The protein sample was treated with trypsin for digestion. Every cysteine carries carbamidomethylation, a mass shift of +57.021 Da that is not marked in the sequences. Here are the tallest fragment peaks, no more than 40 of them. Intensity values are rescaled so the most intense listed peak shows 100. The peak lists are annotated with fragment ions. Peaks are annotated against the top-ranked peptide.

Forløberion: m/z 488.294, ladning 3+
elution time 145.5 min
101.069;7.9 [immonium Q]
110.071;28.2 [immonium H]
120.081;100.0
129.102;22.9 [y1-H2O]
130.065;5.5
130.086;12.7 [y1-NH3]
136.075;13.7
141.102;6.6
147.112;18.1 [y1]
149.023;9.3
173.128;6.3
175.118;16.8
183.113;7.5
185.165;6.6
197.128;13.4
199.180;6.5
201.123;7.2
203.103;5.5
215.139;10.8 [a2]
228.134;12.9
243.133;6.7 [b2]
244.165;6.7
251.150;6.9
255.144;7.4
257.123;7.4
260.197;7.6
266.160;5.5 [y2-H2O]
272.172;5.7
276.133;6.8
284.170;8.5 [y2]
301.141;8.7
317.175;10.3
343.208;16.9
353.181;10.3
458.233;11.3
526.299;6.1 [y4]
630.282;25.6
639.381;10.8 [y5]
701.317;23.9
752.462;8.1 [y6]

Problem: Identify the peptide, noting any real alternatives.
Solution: ELVQQILLELHK
Confidence in the match: very strong

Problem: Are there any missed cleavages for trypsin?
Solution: There are none.